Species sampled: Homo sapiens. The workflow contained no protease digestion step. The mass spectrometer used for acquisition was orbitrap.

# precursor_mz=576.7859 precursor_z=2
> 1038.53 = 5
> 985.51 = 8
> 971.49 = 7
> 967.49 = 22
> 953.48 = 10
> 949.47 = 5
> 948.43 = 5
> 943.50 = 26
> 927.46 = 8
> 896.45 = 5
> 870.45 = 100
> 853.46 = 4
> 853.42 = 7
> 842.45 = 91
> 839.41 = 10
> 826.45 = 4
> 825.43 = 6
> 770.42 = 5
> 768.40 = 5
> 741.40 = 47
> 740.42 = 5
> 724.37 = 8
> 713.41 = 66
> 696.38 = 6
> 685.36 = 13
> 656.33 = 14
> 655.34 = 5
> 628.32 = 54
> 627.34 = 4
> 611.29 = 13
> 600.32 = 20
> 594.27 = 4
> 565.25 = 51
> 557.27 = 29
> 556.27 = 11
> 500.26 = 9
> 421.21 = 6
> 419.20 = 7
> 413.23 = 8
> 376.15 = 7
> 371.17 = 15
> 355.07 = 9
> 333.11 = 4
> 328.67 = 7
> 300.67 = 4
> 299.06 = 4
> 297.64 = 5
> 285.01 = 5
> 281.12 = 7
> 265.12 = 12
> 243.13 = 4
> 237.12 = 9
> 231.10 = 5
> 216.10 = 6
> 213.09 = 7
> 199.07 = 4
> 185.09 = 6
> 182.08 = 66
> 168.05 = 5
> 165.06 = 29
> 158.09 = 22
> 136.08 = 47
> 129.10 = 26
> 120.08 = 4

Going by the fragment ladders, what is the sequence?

Precursor at m/z 576.7859 and 2+, hence neutral mass 1151.557 Da.

y series from the C-terminal end, starting value H2O + H+ (19.018):
y1 182.08: +163.06 = Y
y? 896.45: +714.37 = a gap of unknown composition
y? 967.49: +71.04 = A
y? 1038.53: +71.04 = A
Subtracting the last y ion from MH+: 114.03 = N

Starting from a proton (1.007), the b series reads from the N-terminus:
b? 413.23: +412.22 = a gap of unknown composition
b? 500.26: +87.03 = S
b? 628.32: +128.06 = Q
b? 741.40: +113.08 = L/I
b? 870.45: +129.05 = E
b? 971.49: +101.04 = T
Subtracting water and the last b ion from MH+: 163.06 = Y

Given the precursor mass, the b ion at 413.23 and the y ion at 896.45 break bonds that are 156.11 apart: R

The matched peptide is NAARSQLETY, calculated mass 1151.557 Da. The mass differences alone cannot distinguish L from I.

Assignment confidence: very high
Annotation: 136.08 imm. Y; 158.09 a2; 182.08 y1; 213.09 int ET-H2O; 216.10 int SQ; 231.10 int ET; 243.13 int LE; 265.12 y2-H2O; 413.23 b4; 500.26 b5; 600.32 a6; 611.29 b6-NH3; 628.32 b6; 713.41 a7; 724.37 b7-NH3; 741.40 b7; 842.45 a8; 853.42 b8-NH3; 870.45 b8; 896.45 y7; 943.50 a9; 949.47 y8-H2O; 953.48 b9-H2O; 967.49 y8; 971.49 b9; 1038.53 y9